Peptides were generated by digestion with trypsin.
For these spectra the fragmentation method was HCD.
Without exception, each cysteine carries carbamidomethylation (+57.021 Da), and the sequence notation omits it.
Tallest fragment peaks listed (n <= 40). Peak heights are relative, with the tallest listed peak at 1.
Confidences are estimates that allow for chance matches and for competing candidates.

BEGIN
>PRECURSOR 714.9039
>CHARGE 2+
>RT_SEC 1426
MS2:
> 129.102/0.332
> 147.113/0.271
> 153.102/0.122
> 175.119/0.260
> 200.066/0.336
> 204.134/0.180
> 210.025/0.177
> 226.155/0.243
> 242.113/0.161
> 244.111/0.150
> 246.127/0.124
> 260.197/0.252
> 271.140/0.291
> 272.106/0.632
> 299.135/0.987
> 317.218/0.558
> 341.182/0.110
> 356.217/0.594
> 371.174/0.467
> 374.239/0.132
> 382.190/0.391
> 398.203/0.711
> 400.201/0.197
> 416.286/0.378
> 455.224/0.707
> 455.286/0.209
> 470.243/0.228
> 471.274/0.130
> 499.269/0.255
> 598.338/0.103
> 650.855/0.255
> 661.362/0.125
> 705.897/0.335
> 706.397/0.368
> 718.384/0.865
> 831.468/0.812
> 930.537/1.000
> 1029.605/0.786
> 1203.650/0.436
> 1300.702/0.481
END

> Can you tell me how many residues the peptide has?
Its length is 13 residues.

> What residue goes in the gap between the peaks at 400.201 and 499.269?
That is a gap of 99.068, so it matches valine (V) (residue mass 99.068).

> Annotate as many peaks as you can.
y1 +R: 175.119
y6: 661.362
y7 +G: 718.384
y8 +L: 831.468
y9 +V: 930.537
y10 +V: 1029.605
b3 +[+43.0058]-KPM: 400.201
b4 +V: 499.269
b5 +V: 598.338
b6++ +L: 356.217
b3-H2O: 382.190
a4: 471.274
prec-H2O++: 705.897
prec-H2O++ isotope: 706.397

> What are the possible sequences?
[+43.0058]-KPMVVLGSSALQR, probability 98%